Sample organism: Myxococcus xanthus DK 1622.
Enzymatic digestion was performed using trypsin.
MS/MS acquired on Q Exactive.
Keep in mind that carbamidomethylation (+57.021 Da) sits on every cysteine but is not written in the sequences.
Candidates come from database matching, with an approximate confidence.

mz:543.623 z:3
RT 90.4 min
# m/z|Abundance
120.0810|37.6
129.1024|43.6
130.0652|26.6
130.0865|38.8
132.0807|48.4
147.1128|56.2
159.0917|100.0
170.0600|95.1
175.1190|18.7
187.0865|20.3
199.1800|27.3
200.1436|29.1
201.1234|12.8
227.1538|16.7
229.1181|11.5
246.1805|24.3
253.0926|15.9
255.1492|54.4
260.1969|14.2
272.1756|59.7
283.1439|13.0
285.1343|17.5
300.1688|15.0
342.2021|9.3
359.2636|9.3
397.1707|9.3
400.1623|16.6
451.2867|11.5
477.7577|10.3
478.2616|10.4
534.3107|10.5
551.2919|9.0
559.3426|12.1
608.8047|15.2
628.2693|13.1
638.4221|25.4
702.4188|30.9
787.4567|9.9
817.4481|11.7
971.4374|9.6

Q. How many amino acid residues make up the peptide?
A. Number of residues: 13.

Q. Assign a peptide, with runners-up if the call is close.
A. WLLDFHDPM(+15.99)VLVK
Confidence: confident, 99%
Next best: -

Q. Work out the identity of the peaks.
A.
147.11: y1
246.18: y2
359.26: y3
702.42: y6
817.45: y7
477.76: y8++
551.29: y9++
608.80: y10++
300.17: b2
129.10: y1-H2O
130.09: y1-NH3
638.42: y6-CH4SO
272.18: a2
201.12: int(LD-CO)
229.12: int(LD)
253.09: int(HD)
285.13: int(FH)
342.20: int(LLD)
400.16: int(DFH)
120.08: imm(F)
159.09: imm(W)
478.26: y8++ isotope

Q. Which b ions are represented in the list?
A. b2.

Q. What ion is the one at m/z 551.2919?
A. mz=551.2919; ion=y9++; description=the last 9 residues (FHDPMVLVK), charge 2+

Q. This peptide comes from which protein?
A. Patatin-like phospholipase family protein (MXAN_4295, Q1D4F3), residues 269 to 281.

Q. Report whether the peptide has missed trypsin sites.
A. There are none.